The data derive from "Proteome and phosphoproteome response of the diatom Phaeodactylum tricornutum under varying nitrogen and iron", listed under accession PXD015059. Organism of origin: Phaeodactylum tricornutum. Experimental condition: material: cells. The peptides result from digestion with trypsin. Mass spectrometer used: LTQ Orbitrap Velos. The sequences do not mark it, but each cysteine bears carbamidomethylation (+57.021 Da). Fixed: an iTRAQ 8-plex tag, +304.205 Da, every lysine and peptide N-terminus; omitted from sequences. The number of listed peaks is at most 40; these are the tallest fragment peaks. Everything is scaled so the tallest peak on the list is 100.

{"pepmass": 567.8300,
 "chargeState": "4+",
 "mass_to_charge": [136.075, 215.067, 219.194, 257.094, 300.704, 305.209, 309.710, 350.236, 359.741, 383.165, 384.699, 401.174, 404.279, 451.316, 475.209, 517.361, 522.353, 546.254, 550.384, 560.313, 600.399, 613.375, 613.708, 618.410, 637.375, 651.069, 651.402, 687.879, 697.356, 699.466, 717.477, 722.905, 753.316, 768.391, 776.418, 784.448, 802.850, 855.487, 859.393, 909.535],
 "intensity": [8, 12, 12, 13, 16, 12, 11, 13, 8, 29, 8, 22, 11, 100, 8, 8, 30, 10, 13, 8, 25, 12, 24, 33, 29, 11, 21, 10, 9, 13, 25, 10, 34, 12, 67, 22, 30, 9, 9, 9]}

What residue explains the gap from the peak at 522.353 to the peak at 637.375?
Delta = 115.022; match: aspartate (D) (residue mass 115.027).

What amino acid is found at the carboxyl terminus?
K = lysine.

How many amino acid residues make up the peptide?
Peptide length = 15 residues.

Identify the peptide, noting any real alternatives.
VLTVPELTQQAFDAK (99%)

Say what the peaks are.
ion	m/z
y1	451.316
y2	522.353
y3	637.375
y4	784.448
y5	855.487
y11(2+)	776.418
b1	404.279
b2	517.361
b3	618.410
b4	717.477
b3-H2O	600.399
b4-H2O	699.466
intact tag	305.209